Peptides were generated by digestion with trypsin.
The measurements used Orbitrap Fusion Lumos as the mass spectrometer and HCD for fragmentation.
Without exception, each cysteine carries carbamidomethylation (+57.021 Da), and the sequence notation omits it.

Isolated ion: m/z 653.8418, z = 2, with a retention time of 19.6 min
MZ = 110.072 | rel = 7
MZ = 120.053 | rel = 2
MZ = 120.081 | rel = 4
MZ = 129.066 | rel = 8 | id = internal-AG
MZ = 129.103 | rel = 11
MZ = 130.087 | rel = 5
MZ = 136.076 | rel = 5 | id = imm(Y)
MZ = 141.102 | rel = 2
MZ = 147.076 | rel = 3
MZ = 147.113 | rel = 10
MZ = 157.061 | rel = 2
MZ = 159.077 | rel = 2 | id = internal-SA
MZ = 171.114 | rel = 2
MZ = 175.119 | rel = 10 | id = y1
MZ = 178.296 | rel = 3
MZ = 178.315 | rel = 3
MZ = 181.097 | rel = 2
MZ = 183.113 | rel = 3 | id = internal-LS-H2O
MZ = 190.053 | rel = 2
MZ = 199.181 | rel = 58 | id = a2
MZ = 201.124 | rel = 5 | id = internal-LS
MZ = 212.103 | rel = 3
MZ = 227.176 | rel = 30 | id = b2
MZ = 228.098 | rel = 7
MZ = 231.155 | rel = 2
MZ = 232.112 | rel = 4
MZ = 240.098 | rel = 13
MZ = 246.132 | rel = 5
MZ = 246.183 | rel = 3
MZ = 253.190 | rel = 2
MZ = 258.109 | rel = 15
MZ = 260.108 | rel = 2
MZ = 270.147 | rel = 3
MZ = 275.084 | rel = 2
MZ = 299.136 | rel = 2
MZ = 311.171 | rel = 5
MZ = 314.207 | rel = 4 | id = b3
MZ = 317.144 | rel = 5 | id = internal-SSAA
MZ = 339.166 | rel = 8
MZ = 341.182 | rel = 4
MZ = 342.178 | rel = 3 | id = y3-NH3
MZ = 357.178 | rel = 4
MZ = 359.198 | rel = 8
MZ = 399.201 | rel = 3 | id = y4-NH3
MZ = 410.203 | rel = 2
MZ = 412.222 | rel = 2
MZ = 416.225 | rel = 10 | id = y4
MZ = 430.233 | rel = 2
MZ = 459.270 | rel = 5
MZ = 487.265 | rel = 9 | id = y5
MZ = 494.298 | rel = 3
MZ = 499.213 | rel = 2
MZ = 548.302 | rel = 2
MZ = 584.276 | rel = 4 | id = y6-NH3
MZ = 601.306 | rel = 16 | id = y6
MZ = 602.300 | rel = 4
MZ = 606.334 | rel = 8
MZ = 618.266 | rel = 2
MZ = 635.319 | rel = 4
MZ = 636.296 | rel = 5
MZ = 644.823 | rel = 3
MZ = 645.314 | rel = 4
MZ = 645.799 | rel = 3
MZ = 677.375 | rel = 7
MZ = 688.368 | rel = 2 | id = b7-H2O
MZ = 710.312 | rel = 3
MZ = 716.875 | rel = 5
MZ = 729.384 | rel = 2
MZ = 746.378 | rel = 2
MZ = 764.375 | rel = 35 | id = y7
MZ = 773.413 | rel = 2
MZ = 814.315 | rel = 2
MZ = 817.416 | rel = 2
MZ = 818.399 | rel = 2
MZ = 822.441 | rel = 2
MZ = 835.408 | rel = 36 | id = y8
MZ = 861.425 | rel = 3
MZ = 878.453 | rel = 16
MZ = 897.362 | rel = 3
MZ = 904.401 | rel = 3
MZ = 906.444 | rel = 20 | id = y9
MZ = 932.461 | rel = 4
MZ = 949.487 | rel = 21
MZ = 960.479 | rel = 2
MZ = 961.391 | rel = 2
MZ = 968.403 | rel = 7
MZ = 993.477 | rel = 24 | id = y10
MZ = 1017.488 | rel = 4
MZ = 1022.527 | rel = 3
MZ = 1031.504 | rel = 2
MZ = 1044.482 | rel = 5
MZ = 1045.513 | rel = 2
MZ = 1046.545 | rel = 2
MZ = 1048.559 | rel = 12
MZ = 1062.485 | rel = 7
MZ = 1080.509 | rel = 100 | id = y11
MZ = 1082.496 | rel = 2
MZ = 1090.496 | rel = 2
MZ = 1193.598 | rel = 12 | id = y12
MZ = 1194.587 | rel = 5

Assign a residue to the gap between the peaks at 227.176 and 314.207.
With a residue mass of 87.032, serine (S) matches the gap of 87.031.

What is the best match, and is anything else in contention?
#1 ILSSAAYNAGPSR, probability 99%